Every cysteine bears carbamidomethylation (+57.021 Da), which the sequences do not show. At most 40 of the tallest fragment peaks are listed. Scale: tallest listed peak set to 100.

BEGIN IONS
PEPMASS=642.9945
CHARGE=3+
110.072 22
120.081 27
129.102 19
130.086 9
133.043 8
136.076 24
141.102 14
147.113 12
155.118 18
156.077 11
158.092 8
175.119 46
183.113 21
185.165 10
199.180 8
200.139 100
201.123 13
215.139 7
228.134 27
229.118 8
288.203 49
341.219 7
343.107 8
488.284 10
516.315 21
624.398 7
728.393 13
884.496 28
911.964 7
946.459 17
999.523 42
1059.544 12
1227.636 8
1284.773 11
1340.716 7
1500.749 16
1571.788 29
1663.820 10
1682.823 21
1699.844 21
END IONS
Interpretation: NIQACLLDDRPDVELR [confident, 99%]
Formula: C80H135N25O28S
Calculated mass: 1925.9629 Da
Precursor mass error: -0.6 ppm
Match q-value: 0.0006
Fragment matches: {"y1": 175.119, "y2": 288.203, "y4": 516.315, "y6": 728.393, "y7": 884.496, "y8": 999.523, "y10": 1227.636, "y11": 1340.716, "y12": 1500.749, "y13": 1571.788, "y14": 1699.844, "b2": 228.134, "y1-NH3": 158.092, "y14-NH3": 1682.823, "a2": 200.139, "internal-LD-CO": 201.123, "internal-LD": 229.118, "C(cam) immonium": 133.043}

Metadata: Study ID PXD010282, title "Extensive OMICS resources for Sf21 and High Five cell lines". The study's record names Spodoptera frugiperda and Trichoplusia ni. Conditions of this sample: strain: Sf21; material: cells; extract: tryptic peptides, high pH reversed-phase prefractionated; method: MaxQuant Andromeda peak list, HCD FTMS. Cleaved with trypsin. Peaks come from MaxQuant's processed lists, in which most multiply charged fragments are given as 1+.